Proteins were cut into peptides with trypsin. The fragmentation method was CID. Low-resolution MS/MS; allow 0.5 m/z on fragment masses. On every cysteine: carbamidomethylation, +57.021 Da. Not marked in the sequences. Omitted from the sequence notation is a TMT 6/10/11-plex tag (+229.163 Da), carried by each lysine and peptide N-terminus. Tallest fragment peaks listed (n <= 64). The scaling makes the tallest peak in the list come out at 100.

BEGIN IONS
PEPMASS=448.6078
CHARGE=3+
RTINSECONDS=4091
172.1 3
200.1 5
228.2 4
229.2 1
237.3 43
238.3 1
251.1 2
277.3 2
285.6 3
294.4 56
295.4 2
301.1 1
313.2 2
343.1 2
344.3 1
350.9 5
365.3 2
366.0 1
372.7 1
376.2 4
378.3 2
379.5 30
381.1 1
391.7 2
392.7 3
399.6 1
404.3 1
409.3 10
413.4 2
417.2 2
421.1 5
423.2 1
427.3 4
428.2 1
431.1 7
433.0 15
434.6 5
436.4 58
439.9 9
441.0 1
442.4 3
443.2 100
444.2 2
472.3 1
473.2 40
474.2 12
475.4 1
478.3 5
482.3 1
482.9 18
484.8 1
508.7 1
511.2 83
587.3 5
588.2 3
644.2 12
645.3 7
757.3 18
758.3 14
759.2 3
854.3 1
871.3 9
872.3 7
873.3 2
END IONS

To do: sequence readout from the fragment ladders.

Precursor m/z = 448.6078, charge = 3+, neutral mass = 1342.802 Da.

The y-ion series, read from the C-terminus, with a start of 19.018 (water plus a proton):
y1 376.2: +357.2 = K(+229.16)
y2 473.2: +97.0 = P
y3 587.3: +114.1 = N
From the last y ion to the intact peptide (MH+): 756.5 = a gap (residues unknown)

Take a proton (1.007) as the start and read the b series from the N-terminus:
b1 343.1: +342.1 = L/I with the terminal +229.16
b3 644.2: +301.1 = a mass that would fit D + W
b4 757.3: +113.1 = L/I
b5 871.3: +114.0 = N
Subtract the last b ion from the whole peptide (MH+, less water): 454.5 = a mass that would fit K(+229.16) + P

Partial sequence: L<gap 301.1>LNPK. L = Leu or Ile.

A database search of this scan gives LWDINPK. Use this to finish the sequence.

The gap of 301.1 is WD, calculated 301.106.
The peptide's calculated mass is 1342.801 Da.

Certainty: 0.95
Peak assignments:
511.2 → b2-H2O
436.4 → b5²⁺
294.4 → y3²⁺
237.3 → y2²⁺
473.2 → y2
379.5 → b4²⁺
757.3 → b4
474.2 → y2 iso1
644.2 → b3
871.3 → b5
587.3 → y3
376.2 → y1
588.2 → y3 iso1
343.1 → b1